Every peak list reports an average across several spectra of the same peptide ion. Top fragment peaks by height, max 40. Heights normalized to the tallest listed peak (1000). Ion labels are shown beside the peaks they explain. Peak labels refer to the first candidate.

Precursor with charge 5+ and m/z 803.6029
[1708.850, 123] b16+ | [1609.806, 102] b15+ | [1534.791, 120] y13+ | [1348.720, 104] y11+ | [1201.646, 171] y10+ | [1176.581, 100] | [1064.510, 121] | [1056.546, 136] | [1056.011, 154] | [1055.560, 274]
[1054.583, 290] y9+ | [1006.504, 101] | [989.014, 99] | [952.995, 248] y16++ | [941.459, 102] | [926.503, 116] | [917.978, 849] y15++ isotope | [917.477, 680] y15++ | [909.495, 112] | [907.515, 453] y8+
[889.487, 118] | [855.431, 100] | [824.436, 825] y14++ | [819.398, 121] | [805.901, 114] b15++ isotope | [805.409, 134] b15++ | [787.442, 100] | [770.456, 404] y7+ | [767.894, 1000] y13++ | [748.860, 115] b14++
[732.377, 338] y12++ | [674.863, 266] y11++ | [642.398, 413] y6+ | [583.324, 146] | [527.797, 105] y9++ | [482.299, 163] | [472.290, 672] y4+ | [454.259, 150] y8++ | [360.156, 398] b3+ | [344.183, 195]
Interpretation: VEMLSTGDEVLHGQIVDTNAAWLADFFFHQGLPLSR
Reliability: fairly confident
Other contenders: none close
Calculated monoisotopic mass: 4012.9782 Da
From protein: NMN amidohydrolase-like protein YfaY (yfaY, P77808)
Protein positions: 4-39
Residues whose order the peaks leave open: V1-M3, L4-Q14, D17-A20, G31-L32, P33-R36

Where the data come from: Sample from Escherichia coli. Fragmentation: HCD.